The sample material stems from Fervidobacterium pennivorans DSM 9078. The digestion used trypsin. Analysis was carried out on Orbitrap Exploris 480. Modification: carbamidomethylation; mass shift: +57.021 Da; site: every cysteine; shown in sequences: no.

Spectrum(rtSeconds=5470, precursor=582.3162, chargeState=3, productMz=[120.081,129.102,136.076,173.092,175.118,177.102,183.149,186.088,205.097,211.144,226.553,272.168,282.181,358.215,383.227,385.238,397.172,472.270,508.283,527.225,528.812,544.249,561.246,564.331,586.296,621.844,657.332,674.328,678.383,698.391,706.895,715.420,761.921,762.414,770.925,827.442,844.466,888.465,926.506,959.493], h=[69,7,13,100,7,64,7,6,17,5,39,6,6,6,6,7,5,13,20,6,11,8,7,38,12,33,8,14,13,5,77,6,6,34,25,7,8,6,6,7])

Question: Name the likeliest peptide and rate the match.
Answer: GFQGIDALVESLSRPR (0.99)

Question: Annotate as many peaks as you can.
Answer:
m/z 120.081: Imm-F
m/z 175.118: y1
m/z 177.102: a2
m/z 186.088: int(QG)
m/z 205.097: b2
m/z 272.168: y2
m/z 358.215: y6(2+)
m/z 472.270: y8(2+)
m/z 528.812: y9(2+)
m/z 564.331: y10(2+)
m/z 621.844: y11(2+)
m/z 678.383: y12(2+)
m/z 698.391: y6-17
m/z 706.895: y13(2+)
m/z 715.420: y6
m/z 761.921: y14-18(2+)
m/z 762.414: y14-17(2+)
m/z 770.925: y14(2+)
m/z 827.442: y7-17
m/z 844.466: y7
m/z 926.506: y8-17

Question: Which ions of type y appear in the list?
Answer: y1, y2, y6, y7, y8, y9, y10, y11, y12, y13 and y14.

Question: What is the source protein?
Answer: 6-phosphogluconate dehydrogenase, decarboxylating (Ferpe_0141, H9U9V3), residues 55 to 70.

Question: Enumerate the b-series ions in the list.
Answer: b2.

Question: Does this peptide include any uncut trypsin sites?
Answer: No missed cleavages.